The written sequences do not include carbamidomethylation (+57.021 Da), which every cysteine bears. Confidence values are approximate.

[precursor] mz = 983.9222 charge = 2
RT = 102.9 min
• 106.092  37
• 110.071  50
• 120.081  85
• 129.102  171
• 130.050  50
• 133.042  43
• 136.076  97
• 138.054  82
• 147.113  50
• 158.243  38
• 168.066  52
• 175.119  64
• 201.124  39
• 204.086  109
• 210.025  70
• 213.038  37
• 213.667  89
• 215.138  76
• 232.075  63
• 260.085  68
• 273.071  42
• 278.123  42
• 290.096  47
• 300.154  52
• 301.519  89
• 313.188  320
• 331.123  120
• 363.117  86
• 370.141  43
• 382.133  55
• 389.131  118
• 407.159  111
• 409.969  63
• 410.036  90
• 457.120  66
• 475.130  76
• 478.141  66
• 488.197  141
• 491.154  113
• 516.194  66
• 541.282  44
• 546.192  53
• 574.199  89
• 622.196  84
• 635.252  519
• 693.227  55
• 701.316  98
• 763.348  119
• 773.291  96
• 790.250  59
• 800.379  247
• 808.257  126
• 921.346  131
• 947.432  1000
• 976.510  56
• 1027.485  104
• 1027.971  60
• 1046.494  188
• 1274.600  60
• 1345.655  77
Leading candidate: SGDACMADLVPSKPMCVE [very strong]
PTMs: only the fixed ones
Chemical formula: C79H131N21O29S4
Intensity explained: 59%
Bond coverage: 11 of 17
Protein match: Elongation factor 1-alpha (DPMN_070061, A0A9D3Z4Q3)
Position in protein: 396-413
Residues whose order the peaks leave open: S1-D3, P11-S12, P14-M15, C16-E18
Ion assignments:
| m/z | ion |
|---|---|
| 407.159 | y3 +CVE |
| 635.252 | y5 +PM |
| 763.348 | y6 +K |
| 947.432 | y8 +PS |
| 1046.494 | y9 +V |
| 1274.600 | y11 +DL |
| 1345.655 | y12 +A |
| 260.085 | b3 +SGD |
| 331.123 | b4 +A |
| 491.154 | b5 +C |
| 622.196 | b6 +M |
| 693.227 | b7 +A |
| 808.257 | b8 +D |
| 921.346 | b9 +L |
| 130.050 | y1-H2O |
| 790.250 | b8-H2O |
| 232.075 | internal AC |
| 300.154 | internal ADL |
| 313.188 | internal PSK |
| 363.117 | internal ACM |
| 389.131 | internal PMC |
| 478.141 | internal DACM |
| 488.197 | internal PMCV |
| 541.282 | internal PSKPM |
| 133.042 | imm C(cam) |

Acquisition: organism=Dreissena rostriformis bugensis. Sample conditions: material: digestive gland. The protease here was trypsin. Acquisition was done on Q Exactive HF-X.